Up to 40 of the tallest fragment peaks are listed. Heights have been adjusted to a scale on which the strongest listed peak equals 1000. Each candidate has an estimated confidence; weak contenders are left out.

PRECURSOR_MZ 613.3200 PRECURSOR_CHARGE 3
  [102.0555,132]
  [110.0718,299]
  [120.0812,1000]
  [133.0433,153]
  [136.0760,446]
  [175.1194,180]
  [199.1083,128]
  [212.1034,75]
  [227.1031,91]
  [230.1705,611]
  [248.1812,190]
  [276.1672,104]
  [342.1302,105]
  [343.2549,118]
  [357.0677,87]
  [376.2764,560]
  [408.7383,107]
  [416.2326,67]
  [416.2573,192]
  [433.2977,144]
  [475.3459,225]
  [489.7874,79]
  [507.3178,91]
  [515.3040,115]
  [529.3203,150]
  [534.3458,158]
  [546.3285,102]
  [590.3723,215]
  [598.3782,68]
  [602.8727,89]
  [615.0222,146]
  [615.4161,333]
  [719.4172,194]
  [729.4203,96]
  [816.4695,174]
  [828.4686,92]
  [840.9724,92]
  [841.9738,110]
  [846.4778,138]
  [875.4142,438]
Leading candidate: [TMT6plex]-GELC[Carbamidomethyl]ADFPEDVK[TMT6plex]
Confidence: 99%
PTMs: a TMT 6/10/11-plex tag on the N-terminus, carbamidomethylation on C4 and a TMT 6/10/11-plex tag on K12 | Calculated monoisotopic mass: 1836.9333 Da | Share of listed intensity explained: 52% | Bond coverage: 8 of 11 | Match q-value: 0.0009 | Protein match: Tetraspanin (TSPAN2, I3KBJ6) | Residues: 158-169 | Residues the ladder does not order: G1-E2, C4-D6
Peak annotations: 120.0812 immonium F, 230.1705 intact tag, 376.2764 y1, 875.4142 b6, 475.3459 y2, 590.3723 y3, 719.4172 y4, 816.4695 y5, 133.0433 immonium C(cam), 529.3203 b3, 102.0555 immonium E, 408.7383 y5++, 342.1302 int. PED, 416.2326 b2

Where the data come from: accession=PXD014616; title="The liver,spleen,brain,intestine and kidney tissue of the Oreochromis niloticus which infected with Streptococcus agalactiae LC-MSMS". The sample material stems from Oreochromis niloticus niloticus. Sample conditions: fraction: 5. The peptides result from digestion with trypsin. These are HCD spectra acquired on Q Exactive.